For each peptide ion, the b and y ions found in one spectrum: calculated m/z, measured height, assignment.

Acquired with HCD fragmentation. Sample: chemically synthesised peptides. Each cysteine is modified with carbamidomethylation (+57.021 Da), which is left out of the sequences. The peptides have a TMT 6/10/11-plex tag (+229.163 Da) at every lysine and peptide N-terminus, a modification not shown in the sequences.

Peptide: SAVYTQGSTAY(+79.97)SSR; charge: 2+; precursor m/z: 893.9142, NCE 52
175.119	36	y1
262.151	13	y2
317.202	100	b1
349.183	8	y3
388.239	100	b2
487.308	67	b3
592.213	2	y4
650.371	23	b4
663.250	2	y5
751.419	6	b5
879.477	2	b6
936.499	1	b7

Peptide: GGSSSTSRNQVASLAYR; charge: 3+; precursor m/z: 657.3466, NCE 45
175.119	100	y1
287.192	8	b1
338.182	14	y2
344.213	8	b2
409.219	16	y3
431.245	20	b3
475.249	10	b8++
518.277	33	b4
522.303	10	y4
532.270	10	b9++
589.325	2	y10++
596.299	32	b10++
605.309	31	b5
609.336	22	y5
632.841	4	y11++
645.834	19	b11++
680.373	49	y6
681.352	35	b12++
683.365	1	y12++
706.357	22	b6
724.868	36	b13++
726.881	2	y13++
770.397	2	y14++
779.441	27	y7
781.410	9	b14++
793.389	14	b7
816.929	4	b15++
842.424	2	y16++
898.460	5	b16++
907.500	24	y8
949.490	2	b8
1021.543	24	y9
1063.533	2	b9
1191.592	3	b10
1361.697	2	b12
1448.729	4	b13

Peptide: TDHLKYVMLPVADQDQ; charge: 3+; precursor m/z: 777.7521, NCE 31
147.076	16	y1
262.103	20	y2
390.162	3	y3
446.245	9	b2
505.189	3	y4
527.326	8	b5++
576.226	2	y5
583.304	2	b3
608.858	12	b6++
658.392	35	b7++
696.388	1	b4
723.913	67	b8++
772.347	8	y7
780.455	100	b9++
828.981	9	b10++
878.515	25	b11++
885.431	1	y8
914.034	9	b12++
971.547	16	b13++
1035.577	4	b14++
1093.090	7	b15++
1315.777	1	b7
1446.818	1	b8
1559.902	2	b9

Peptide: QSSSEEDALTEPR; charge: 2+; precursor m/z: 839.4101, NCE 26
175.119	3	y1
272.172	100	y2
358.229	27	b1
401.214	3	y3
445.261	7	b2
502.262	3	y4
532.293	3	b3
615.346	3	y5
619.325	3	b4
686.383	65	y6
748.367	4	b5
801.410	7	y7
877.410	7	b6
930.453	3	y8
992.437	52	b7
1063.474	7	b8
1176.558	4	b9
1277.606	5	b10
1320.591	11	y12
1406.648	27	b11

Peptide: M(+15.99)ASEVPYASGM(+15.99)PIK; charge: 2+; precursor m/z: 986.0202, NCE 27
376.276	59	y1
377.206	20	b1
448.243	15	b2
535.275	8	b3
586.413	69	y3
604.831	4	y9++
654.365	2	y10++
664.317	41	b4
733.448	3	y4
762.402	3	y12++
763.386	100	b5
790.469	8	y5
877.501	13	y6
948.539	8	y7
1023.502	6	b7
1094.539	7	b8
1111.602	2	y8
1181.571	3	b9
1208.655	51	y9
1238.592	2	b10
1307.723	6	y10
1385.628	6	b11
1436.766	2	y11
1523.798	2	y12
1594.835	2	y13

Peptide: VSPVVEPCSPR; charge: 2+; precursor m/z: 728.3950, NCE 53
175.119	70	y1
272.172	51	y2
329.239	100	b1
359.204	14	y3
416.271	84	b2
513.323	10	b3
519.234	3	y4
612.392	42	b4
616.287	28	y5
711.460	9	b5
840.503	3	b6
844.398	1	y7

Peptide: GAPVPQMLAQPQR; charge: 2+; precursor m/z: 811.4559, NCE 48
175.119	40	y1
287.192	98	b1
303.178	4	y2
358.229	100	b2
400.230	30	y3
455.282	33	b3
528.289	4	y4
554.350	79	b4
599.326	8	y5
712.410	7	y6
779.461	19	b6
843.451	7	y7
910.502	7	b7
971.509	2	y8
1068.562	13	y9
1264.683	5	y11

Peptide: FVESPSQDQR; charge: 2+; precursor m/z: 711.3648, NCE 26
175.119	7	y1
303.178	100	y2
377.239	15	b1
418.204	2	y3
476.307	11	b2
605.350	20	b3
692.382	17	b4
730.348	7	y6
817.380	15	y7
876.466	4	b6
946.422	10	y8
1004.525	5	b7
1045.491	13	y9
1119.552	77	b8
1247.611	4	b9

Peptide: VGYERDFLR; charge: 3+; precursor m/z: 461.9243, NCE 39
175.119	80	y1
288.203	13	y2
329.239	15	b1
353.703	24	y5++
386.260	57	b2
417.737	11	b5++
435.271	50	y3
475.251	100	b6++
499.756	2	y7++
528.267	19	y8++
548.785	29	b7++
549.323	37	b3
550.298	35	y4
605.327	17	b8++
678.366	14	b4
1055.527	2	y8

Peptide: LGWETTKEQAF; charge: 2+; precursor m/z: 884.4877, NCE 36
166.086	6	y1
343.254	73	b1
400.276	61	b2
586.355	30	b3
637.879	37	b7++
702.400	71	b8++
715.398	48	b4
766.430	100	b9++
801.948	57	b10++
816.445	23	b5
851.482	28	y5
917.493	18	b6
952.530	19	y6
1053.578	34	y7
1182.620	19	y8
1368.700	11	y9
1425.721	36	y10

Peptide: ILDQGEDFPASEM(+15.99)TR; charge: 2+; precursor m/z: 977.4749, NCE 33
175.119	18	y1
276.167	9	y2
343.254	54	b1
423.202	2	y3
456.338	27	b2
571.365	100	b3
699.424	14	b4
756.445	8	b5
807.367	10	y7
885.488	12	b6
954.435	17	y8
1000.515	74	b7
1147.583	33	b8
1315.673	5	b10
1383.584	6	y12
1402.705	2	b11
1498.611	2	y13
1531.748	2	b12
1611.696	3	y14

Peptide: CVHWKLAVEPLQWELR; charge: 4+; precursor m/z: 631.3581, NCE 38
175.119	19	y1
288.203	30	y2
313.668	24	b3++
390.201	7	b1
390.560	76	b5+++
406.707	12	b4++
417.246	14	y3
428.255	100	b6+++
451.934	97	b7+++
471.264	8	y7++
484.957	24	b8+++
489.269	15	b2
527.971	28	b9+++
560.322	18	b10+++
585.336	24	b5++
603.325	43	y4
626.328	26	b3
641.878	19	b6++
677.397	45	b7++
726.931	22	b8++
731.383	41	y5
791.452	30	b9++
839.979	3	b10++
844.468	14	y6
896.521	3	b11++
941.520	38	y7
949.049	2	y13++
960.550	1	b12++
1070.563	4	y8
1169.631	4	y9
1240.668	2	y10

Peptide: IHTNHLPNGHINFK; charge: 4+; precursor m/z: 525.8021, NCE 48
240.660	20	b2++
291.184	11	b3++
343.254	100	b1
348.206	16	b4++
376.276	93	y1
416.735	46	b5++
444.269	5	y5++
472.779	2	y6++
473.277	9	b6++
480.313	70	b2
523.344	61	y2
578.327	4	y8++
578.825	3	b8++
581.361	25	b3
607.336	2	b9++
637.387	89	y3
695.404	67	b4
750.471	31	y4
832.463	17	b5
944.552	2	y6
945.547	7	b6

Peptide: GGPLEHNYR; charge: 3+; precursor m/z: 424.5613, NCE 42
175.119	37	y1
287.192	9	b1
295.146	5	y4++
338.182	6	y2
344.213	100	b2
441.266	6	b3
452.225	19	y3
554.350	11	b4
589.284	18	y4
683.393	6	b5
718.327	5	y5
831.411	4	y6